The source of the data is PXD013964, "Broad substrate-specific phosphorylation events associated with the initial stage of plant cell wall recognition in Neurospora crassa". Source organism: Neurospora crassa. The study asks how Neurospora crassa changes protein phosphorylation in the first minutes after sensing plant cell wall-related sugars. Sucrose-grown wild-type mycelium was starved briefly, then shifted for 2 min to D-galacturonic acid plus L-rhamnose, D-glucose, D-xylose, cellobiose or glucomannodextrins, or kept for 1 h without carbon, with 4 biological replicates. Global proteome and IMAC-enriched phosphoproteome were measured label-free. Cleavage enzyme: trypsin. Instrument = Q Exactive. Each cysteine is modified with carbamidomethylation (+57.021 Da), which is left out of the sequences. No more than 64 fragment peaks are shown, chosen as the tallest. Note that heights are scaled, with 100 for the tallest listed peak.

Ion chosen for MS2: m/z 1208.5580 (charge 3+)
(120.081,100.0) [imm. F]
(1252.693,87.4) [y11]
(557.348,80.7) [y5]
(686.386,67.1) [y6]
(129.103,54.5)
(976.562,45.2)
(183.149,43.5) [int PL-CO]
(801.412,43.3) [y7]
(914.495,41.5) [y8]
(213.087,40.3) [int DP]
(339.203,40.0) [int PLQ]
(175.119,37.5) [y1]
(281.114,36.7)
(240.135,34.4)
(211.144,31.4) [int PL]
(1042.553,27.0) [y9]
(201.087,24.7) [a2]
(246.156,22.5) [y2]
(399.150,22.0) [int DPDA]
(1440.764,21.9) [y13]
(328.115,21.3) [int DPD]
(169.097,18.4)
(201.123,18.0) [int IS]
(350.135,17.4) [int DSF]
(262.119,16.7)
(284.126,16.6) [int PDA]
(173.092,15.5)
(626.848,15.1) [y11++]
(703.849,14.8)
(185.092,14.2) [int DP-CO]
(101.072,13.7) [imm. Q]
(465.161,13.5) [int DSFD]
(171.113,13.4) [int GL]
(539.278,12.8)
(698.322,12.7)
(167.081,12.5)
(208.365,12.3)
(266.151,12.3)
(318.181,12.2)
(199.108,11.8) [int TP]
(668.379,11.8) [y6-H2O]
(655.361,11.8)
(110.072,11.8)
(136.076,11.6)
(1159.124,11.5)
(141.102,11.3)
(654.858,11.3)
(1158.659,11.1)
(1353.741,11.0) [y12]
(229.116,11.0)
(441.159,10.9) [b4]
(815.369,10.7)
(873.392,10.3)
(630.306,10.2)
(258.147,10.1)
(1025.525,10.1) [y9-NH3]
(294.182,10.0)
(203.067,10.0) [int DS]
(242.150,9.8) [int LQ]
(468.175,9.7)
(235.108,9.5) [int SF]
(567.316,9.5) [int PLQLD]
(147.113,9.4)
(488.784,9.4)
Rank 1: (ac)-ADPDADS(ph)PGRFQGGLDSFDISTPLQLDEPTLAR (leaning, 75%); or (ac)-ADPDADSPGRFQGGLDS(ph)FDISTPLQLDEPTLAR (doubtful, 10%)
Protein match: HLH transcription factor (sah-2, Q7S6H4) | Location: 2-34 | Organism: Neurospora crassa | Measured neutral mass: 3622.652 Da